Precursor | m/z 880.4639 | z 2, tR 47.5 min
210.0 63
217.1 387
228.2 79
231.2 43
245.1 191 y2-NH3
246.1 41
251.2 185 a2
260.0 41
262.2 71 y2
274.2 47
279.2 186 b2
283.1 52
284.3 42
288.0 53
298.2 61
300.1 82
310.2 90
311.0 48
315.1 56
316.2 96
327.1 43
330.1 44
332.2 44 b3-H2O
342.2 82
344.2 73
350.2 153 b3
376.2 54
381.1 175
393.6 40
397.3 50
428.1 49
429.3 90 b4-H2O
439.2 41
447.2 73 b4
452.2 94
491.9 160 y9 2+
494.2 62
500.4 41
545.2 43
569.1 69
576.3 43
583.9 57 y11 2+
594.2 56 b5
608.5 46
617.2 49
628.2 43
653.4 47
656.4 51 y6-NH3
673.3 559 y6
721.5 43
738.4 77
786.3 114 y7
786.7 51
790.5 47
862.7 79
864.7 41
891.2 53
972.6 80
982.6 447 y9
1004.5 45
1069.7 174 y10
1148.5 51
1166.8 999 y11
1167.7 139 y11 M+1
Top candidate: MFAPFPSPVLPSNLSR 99%
Mods: none
Calculated mass: 1758.9127 Da
Source protein: Helicase ARIP4 (RAD54L2, Q9Y4B4)
Taxon: Homo sapiens

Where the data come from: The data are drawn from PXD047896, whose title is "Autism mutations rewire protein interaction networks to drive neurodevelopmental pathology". The sample is from Homo sapiens. Experimental condition: method: Orbitrap Fusion Lumos, label-free. The protease here was trypsin. Fragmented using HCD. MS2 resolution: low (0.5 m/z tolerance).